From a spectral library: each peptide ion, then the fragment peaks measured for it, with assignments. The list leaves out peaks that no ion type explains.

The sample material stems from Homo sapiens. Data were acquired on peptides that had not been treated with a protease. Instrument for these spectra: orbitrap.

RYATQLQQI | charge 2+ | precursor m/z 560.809
Peak: 132.102 / 91 "y1"
Peak: 136.076 / 103 "imm Y"
Peak: 207.114 / 53 "int YA-28"
Peak: 212.104 / 36 "int TQ-18"
Peak: 230.114 / 18 "int TQ"
Peak: 235.108 / 18 "int YA"
Peak: 237.628 / 35 "b4-18^2"
Peak: 242.151 / 395 "y2-18"
Peak: 243.135 / 280 "y2-17"
Peak: 257.125 / 35 "int QQ"
Peak: 260.161 / 62 "y2"
Peak: 292.178 / 11 "a2"
Peak: 303.146 / 31 "b2-17"
Peak: 310.662 / 31 "b5^2"
Peak: 320.172 / 33 "b2"
Peak: 336.156 / 18 "int YAT"
Peak: 363.215 / 29 "a3"
Peak: 367.204 / 12 "b6^2"
Peak: 370.210 / 69 "y3-18"
Peak: 371.191 / 27 "y3-17"
Peak: 391.210 / 82 "b3"
Peak: 464.263 / 45 "a4"
Peak: 474.247 / 123 "b4-18"
Peak: 492.257 / 169 "b4"
Peak: 495.264 / 11 "b8^2"
Peak: 592.322 / 233 "a5"
Peak: 602.307 / 140 "b5-18"
Peak: 603.290 / 62 "b5-17"
Peak: 620.317 / 999 "b5"
Peak: 705.406 / 831 "a6"
Peak: 715.393 / 12 "b6-18"
Peak: 716.374 / 62 "b6-17"
Peak: 733.401 / 541 "b6"
Peak: 833.466 / 533 "a7"
Peak: 844.432 / 65 "b7-17"
Peak: 861.460 / 499 "b7"
Peak: 961.524 / 155 "a8"
Peak: 972.493 / 22 "b8-17"
Peak: 989.520 / 77 "b8"
Reliability: 99%

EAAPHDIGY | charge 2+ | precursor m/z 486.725
Peak: 136.076 / 883 "imm Y"
Peak: 143.082 / 16 "int AA"
Peak: 169.098 / 20 "int AP"
Peak: 173.093 / 276 "a2"
Peak: 182.082 / 723 "y1"
Peak: 183.077 / 54 "b2-18"
Peak: 201.088 / 114 "b2"
Peak: 207.125 / 98 "int PH-28"
Peak: 225.099 / 19 "int HD-28"
Peak: 235.120 / 340 "int PH"
Peak: 239.103 / 270 "y2"
Peak: 253.094 / 189 "int HD"
Peak: 254.114 / 26 "b3-18"
Peak: 272.125 / 15 "b3"
Peak: 306.156 / 35 "int APH"
Peak: 350.147 / 508 "int PHD"
Peak: 366.178 / 60 "int HDI"
Peak: 421.185 / 124 "int APHD"
Peak: 423.200 / 39 "int HDIG"
Peak: 463.232 / 96 "int PHDI"
Peak: 520.253 / 160 "int PHDIG"
Peak: 586.260 / 15 "y5-18"
Peak: 603.254 / 999 "b6-18"
Peak: 621.264 / 41 "b6"
Peak: 683.317 / 21 "y6-18"
Peak: 701.327 / 99 "y6"
Peak: 716.339 / 162 "b7-18"
Peak: 772.365 / 20 "y7"
Peak: 773.360 / 259 "b8-18"
Peak: 791.374 / 13 "b8"
Reliability: 99%

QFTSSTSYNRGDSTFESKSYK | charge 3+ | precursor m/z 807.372
Peak: 248.140 / 106 "a2"
Peak: 258.124 / 42 "b2-18"
Peak: 276.135 / 51 "b2"
Peak: 360.155 / 74 "b3-17"
Peak: 397.208 / 57 "y3"
Peak: 612.335 / 42 "y5"
Peak: 741.378 / 25 "y6"
Peak: 801.368 / 30 "parent-18^3"
Peak: 888.445 / 30 "y7"
Peak: 978.950 / 39 "y17^2"
Peak: 1022.466 / 26 "y18^2"
Peak: 1072.989 / 66 "y19^2"
Peak: 1076.525 / 57 "y9"
Peak: 1326.573 / 41 "b12-18"
Peak: 1518.719 / 46 "y13"
Peak: 1681.781 / 126 "y14"
Peak: 1768.812 / 345 "y15"
Peak: 1790.759 / 46 "b16-18"
Peak: 1851.840 / 59 "y16-18"
Peak: 1869.859 / 389 "y16"
Peak: 1938.875 / 74 "y17-18"
Peak: 1956.892 / 469 "y17"
Peak: 2005.888 / 69 "b18-18"
Peak: 2025.911 / 70 "y18-18"
Peak: 2043.924 / 573 "y18"
Peak: 2126.958 / 120 "y19-18"
Peak: 2144.971 / 999 "y19"
Peak: 2255.987 / 25 "b20-18"
Peak: 2273.984 / 56 "b20"
Peak: 2292.043 / 131 "y20"
Reliability: 99%